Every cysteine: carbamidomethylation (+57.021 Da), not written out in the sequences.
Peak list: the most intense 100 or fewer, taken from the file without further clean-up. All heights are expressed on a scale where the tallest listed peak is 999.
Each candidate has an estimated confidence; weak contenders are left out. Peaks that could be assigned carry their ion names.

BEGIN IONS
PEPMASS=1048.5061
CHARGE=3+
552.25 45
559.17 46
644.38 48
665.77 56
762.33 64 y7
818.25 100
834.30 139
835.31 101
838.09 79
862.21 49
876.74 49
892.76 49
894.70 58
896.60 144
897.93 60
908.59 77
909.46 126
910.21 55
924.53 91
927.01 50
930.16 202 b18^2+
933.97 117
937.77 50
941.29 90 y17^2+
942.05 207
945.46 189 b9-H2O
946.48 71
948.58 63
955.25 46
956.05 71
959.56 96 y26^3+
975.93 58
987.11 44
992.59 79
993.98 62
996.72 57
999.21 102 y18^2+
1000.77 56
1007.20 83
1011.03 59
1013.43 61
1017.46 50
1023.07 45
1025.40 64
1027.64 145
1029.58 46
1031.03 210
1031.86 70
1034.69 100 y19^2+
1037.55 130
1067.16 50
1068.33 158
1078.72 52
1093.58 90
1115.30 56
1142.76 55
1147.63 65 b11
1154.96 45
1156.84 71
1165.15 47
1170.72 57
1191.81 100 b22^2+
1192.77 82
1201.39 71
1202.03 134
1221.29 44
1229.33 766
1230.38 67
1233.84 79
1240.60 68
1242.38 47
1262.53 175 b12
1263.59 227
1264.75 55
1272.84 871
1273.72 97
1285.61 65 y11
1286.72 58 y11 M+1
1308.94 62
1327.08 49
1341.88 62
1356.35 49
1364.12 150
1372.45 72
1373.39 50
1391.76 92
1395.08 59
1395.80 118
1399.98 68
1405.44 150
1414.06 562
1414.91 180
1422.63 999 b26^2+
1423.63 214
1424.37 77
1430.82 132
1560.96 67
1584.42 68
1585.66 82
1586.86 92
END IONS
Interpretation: GPIENLSDHLADPTVNNAW(+31.99)AYATNFVPGK
Est. probability: 35%
Precursor neutral mass: 3142.496 Da

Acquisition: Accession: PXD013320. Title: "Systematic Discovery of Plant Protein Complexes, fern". Biological source: Ceratopteris richardii. Experimental condition: run type: fraction series; material: frond extract; extract: native extract, size exclusion chromatography. Digestion: trypsin. Acquired on Orbitrap Fusion. Expect fragment mass errors of up to 0.5 m/z.